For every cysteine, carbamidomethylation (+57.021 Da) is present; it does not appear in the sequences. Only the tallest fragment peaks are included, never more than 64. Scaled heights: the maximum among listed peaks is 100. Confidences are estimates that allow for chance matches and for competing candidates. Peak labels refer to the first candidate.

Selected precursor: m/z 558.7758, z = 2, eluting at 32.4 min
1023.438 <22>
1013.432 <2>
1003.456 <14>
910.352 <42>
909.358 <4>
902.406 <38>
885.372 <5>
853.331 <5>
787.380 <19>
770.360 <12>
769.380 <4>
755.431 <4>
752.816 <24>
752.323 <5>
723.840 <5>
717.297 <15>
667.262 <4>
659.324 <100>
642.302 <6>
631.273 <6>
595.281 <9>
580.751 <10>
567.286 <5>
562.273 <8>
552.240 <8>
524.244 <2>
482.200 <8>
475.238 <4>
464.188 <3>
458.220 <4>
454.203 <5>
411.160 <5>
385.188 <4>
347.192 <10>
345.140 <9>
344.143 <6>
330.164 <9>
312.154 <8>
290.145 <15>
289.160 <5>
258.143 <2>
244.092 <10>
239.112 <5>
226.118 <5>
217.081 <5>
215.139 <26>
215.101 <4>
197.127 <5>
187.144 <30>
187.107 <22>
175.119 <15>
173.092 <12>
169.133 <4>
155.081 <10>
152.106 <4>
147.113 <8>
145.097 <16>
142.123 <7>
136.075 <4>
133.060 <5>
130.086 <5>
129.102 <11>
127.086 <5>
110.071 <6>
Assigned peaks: 175.12 -> y1 +R; 289.16 -> y2 +N; 475.24 -> y3 +W; 562.27 -> y4 +S; 659.32 -> y5 +P; 787.38 -> y6 +Q; 902.41 -> y7 +D; 1003.46 -> y8 +T; 215.14 -> b2 +LT; 330.16 -> b3 +D; 458.22 -> b4 +Q; 642.30 -> b6 +PS; 769.38 -> y6-H2O; 770.36 -> y6-NH3; 385.19 -> y6-H2O^2+; 885.37 -> y7-NH3; 197.13 -> b2-H2O; 312.15 -> b3-H2O; 187.14 -> a2; 217.08 -> TD internal; 226.12 -> QP internal; 244.09 -> DQ internal; 345.14 -> TDQ internal
Proposed peptide: LTDQPSWNR - 99%
PTMs: none
Precursor error: +1.0 ppm
Intensity explained: 49%
Bonds covered: 8 of 8
Protein: Homeobox protein Meis1 (MEIS1, O00470)
Residues: 207-215
Organism: Homo sapiens
Neutral mass: 1115.537 Da
Order not shown by the fragments: none

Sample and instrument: The sample originates from Homo sapiens. Fragmentation: HCD.